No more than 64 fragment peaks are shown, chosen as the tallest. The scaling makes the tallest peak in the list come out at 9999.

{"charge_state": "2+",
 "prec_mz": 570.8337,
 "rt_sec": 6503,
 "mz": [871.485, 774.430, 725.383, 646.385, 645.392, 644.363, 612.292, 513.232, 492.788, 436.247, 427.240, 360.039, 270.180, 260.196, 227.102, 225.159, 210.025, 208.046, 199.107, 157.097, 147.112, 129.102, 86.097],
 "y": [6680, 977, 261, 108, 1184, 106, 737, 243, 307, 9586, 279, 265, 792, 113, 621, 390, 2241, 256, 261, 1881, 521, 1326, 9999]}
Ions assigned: y_1 at 147.112, y_2 at 260.196, y_6 at 645.392, y_7 at 774.430, y_8 at 871.485, y_8^2 at 436.247, y_9^2 at 492.788, b_2 at 157.097, b_3 at 270.180, y_8-H2O^2 at 427.240, a_2 at 129.102, internal PE-CO at 199.107, internal PE at 227.102, internal PESQA at 513.232, immonium L/I at 86.097
Sequences that fit:
#1 GVIPESQAVLK	0.99
Modified residues: none
Molecular formula: C51H89N13O16
Calculated mass: 1139.6550 Da
Precursor mass error: -1.9 ppm
From protein: Septum site-determining protein MinD (minD, Q88M42)
Protein's organism: Pseudomonas putida
Precursor neutral mass: 1139.653 Da
Order not fixed by the main ion series: G1-V2, S6-V9

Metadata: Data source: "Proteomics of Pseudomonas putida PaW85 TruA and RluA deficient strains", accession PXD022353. The specimen is from Pseudomonas putida KT2440. The sample: strain: PaW85 (KT2440 isogenic); material: whole cells; genotype: wild type; medium: M9 glucose + casamino acids; time: mid-log phase. Proteolysis: trypsin. The instrument in this experiment was LTQ Orbitrap XL.